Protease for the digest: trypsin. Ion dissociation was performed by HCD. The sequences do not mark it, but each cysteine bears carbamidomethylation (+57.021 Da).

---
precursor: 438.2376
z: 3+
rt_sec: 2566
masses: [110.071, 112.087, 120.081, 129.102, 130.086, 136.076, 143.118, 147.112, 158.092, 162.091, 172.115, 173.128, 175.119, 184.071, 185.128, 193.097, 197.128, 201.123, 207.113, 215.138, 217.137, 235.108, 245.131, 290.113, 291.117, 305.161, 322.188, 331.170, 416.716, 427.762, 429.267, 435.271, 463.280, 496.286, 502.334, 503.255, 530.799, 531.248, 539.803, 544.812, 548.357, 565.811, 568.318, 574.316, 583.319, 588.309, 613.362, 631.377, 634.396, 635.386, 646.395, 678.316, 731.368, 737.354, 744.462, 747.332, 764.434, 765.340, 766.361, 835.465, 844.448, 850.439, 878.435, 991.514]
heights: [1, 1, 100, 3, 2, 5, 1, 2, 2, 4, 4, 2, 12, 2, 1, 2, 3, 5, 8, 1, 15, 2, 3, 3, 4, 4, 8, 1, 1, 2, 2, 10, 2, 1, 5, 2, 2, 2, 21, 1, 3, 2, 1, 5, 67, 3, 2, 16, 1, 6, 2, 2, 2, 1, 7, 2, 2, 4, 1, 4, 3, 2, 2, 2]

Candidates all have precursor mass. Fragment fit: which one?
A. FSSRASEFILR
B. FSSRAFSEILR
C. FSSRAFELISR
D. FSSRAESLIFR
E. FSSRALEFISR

FSSRAESLIFR, labeled D. In terms of matched b and y ions, the counts are 9 for A, 7 for B, 7 for C, 14 for D and 7 for E.

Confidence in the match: 0.99
Peak annotations: Imm-R-NH3 (112.087) | Imm-F (120.081) | y1-NH3+ (158.092) | internal SL-CO (173.128) | y1+ (175.119) | internal SL (201.123) | a2+ (207.113) | b2+ (235.108) | y2-NH3+ (305.161) | y2+ (322.188) | internal SSR (331.170) | y3+ (435.271) | y8++ (496.286) | y9-H2O++ (530.799) | y9++ (539.803) | y4+ (548.357) | y10-H2O++ (574.316) | y10++ (583.319) | y5+ (635.386) | b6+ (678.316) | y6+ (764.434) | y7+ (835.465) | a8+ (850.439) | b8+ (878.435) | b9+ (991.514)
Further peaks fit a co-eluting peptide: MLETILR [z=2] - b2+ (245.131) | y4+ (502.334) | b5+ (588.309) | y5+ (631.377) | y6+ (744.462)